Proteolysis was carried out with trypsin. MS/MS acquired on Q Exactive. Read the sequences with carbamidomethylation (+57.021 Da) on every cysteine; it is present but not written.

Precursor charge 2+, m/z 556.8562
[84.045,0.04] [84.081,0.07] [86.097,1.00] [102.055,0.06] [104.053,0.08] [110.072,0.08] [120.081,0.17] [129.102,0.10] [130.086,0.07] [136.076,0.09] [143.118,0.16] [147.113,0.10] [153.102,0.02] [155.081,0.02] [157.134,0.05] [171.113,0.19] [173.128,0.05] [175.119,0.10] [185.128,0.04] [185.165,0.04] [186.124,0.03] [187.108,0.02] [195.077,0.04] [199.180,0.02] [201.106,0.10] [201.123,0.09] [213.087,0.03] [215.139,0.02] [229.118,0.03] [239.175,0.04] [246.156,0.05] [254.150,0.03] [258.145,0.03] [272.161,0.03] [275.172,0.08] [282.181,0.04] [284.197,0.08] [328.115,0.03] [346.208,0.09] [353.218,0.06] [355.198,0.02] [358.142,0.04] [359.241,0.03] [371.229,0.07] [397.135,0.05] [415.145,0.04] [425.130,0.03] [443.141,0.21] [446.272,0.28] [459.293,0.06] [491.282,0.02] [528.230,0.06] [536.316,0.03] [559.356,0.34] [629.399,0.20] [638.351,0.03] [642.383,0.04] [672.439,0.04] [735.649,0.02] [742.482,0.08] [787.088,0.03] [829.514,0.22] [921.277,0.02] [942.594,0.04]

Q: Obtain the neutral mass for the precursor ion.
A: 1111.698 Da, which is the difference m/z − 1.00728 multiplied by 2.

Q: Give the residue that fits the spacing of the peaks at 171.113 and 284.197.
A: Subtraction gives 113.084, which matches the residue mass of leucine or isoleucine (L/I) (113.084).

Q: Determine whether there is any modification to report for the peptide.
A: No modification to report.

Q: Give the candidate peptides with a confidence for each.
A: VAISLGLLAGAK, almost certain, 99%

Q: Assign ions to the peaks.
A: 147.113: y1 | 275.172: y3 | 346.208: y4 | 459.293: y5 | 629.399: y7 | 742.482: y8 | 829.514: y9 | 942.594: y10 | 171.113: b2 | 284.197: b3 | 371.229: b4 | 129.102: y1-H2O | 130.086: y1-NH3 | 201.123: y2-NH3 | 258.145: y3-NH3 | 153.102: b2-H2O | 353.218: b4-H2O | 143.118: a2 | 157.134: AI-CO internal | 185.128: AI internal | 254.150: AIS-H2O internal | 272.161: AIS internal | 84.081: imm K-NH3 | 86.097: imm L/I